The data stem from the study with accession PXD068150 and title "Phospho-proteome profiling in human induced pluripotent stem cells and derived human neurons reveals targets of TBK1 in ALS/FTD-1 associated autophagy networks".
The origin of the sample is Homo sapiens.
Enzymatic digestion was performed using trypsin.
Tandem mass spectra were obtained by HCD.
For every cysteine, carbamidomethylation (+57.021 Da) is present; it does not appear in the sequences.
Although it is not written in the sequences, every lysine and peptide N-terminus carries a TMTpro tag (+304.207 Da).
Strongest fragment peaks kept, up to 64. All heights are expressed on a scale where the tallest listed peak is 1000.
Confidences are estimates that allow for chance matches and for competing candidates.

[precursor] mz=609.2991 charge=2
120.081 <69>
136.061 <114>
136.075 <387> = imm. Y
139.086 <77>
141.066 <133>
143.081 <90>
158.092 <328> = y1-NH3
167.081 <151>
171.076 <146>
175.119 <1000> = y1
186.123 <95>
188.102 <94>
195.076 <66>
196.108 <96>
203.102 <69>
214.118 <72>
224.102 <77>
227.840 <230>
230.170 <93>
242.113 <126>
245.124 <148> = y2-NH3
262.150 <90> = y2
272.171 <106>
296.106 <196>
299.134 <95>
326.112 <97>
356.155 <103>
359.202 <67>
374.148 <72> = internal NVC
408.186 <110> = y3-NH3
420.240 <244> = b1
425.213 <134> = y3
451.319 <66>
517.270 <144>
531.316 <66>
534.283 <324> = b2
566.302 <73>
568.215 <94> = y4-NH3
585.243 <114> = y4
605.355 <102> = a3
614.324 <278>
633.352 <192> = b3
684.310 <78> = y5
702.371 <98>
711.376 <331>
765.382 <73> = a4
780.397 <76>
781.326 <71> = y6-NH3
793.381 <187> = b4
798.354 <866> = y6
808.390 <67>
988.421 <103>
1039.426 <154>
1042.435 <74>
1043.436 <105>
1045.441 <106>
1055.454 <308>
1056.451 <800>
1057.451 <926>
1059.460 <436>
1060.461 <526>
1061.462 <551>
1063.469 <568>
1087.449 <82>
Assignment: DNVCYSR
Chance of being right: 0.99
Modified residues: only the fixed ones | Molecular formula: C44[13C]7H81N13[15N]2O17S | Calculated monoisotopic mass: 1216.5831 Da | Precursor mass error: +0.4 ppm | Intensity explained: 35% | Bonds covered: 6 of 6 | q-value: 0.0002 | From protein: Large ribosomal subunit protein mL66 (MRPS18A, Q9NVS2) | Protein positions: 183-189 | Taxon: Homo sapiens | Order not fixed by the main ion series: none